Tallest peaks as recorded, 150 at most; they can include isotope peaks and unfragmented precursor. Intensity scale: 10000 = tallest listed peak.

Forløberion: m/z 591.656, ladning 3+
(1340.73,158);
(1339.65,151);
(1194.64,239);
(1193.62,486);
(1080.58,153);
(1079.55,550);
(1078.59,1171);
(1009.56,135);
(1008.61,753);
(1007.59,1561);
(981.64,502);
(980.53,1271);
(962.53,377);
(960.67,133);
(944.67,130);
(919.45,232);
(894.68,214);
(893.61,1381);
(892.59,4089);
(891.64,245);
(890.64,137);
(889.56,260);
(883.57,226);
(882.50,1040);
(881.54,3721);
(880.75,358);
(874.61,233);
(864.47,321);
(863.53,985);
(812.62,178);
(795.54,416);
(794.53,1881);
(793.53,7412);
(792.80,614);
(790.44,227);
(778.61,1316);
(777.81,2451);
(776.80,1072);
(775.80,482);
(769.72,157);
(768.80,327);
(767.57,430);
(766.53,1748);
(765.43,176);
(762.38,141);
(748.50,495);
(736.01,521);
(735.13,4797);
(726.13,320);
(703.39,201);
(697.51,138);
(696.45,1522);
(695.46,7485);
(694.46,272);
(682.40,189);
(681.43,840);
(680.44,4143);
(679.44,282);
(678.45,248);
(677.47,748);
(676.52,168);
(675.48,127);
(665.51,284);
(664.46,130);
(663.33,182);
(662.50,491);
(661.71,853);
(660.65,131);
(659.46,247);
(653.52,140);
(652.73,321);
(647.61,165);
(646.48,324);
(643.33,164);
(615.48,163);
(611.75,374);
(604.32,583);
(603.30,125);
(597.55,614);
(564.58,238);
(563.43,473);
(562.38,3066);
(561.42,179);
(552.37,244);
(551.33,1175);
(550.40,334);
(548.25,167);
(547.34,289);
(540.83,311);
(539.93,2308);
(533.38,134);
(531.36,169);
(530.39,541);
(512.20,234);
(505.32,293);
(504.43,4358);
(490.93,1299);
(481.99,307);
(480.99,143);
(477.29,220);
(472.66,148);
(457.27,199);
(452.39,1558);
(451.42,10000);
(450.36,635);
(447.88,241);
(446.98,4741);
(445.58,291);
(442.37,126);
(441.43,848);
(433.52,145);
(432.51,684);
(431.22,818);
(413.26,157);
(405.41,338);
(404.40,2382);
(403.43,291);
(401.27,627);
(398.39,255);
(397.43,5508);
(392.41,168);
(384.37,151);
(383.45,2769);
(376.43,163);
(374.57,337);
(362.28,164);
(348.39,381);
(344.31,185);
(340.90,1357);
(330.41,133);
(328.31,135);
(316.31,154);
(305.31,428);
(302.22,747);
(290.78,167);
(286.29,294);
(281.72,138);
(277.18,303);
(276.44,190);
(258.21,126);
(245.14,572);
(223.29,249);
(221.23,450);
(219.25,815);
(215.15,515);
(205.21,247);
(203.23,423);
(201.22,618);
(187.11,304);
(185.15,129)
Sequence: [+304.2054]-VM[+15.9949]EIVDADEK[+304.2054]
Chance of being right: 0.99
Runners-up: n/a
Modifications: an iTRAQ 8-plex tag on the N-terminus, oxidation on M2 and an iTRAQ 8-plex tag on K10
Monoisotopic mass: 1771.9487 Da
Share of listed intensity explained: 67%
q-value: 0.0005
From protein: FACT complex subunit (Supt16h, D4A4J0)
Measured neutral mass: 1771.946 Da
Stretches of unproven order: none
Peaks accounted for: 340.90 b3²⁺, 397.43 b4²⁺, 404.40 b1, 405.41 b1 13C, 441.43 y5²⁺, 446.98 b5²⁺, 451.42 y1, 452.39 y1 13C, 490.93 y6²⁺, 504.43 b6²⁺, 539.93 b7²⁺, 547.34 y7²⁺, 551.33 b2, 552.37 b2 13C, 562.38 y2-H2O, 661.71 b9²⁺, 677.47 y3-H2O, 680.44 b3, 681.43 b3 13C, 695.46 y3, 696.45 y3 13C, 748.50 y4-H2O, 766.53 y4, 767.57 y4 13C, 793.53 b4, 794.53 b4 13C, 863.53 y5-H2O, 874.61 b5-H2O, 881.54 y5, 882.50 y5 13C, 892.59 b5, 893.61 b5 13C, 980.53 y6, 981.64 y6 13C, 1007.59 b6, 1008.61 b6 13C, 1078.59 b7, 1079.55 b7 13C, 1193.62 b8, 1194.64 b8 13C

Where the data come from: The sample was obtained from Rattus rattus. Sample conditions: material: INS-1E insulinoma cells; strain: INS-1E. Protein digestion was performed with trypsin. Instrument: LTQ Orbitrap Velos (fragmentation by CID). MS2 resolution: low (0.5 m/z tolerance).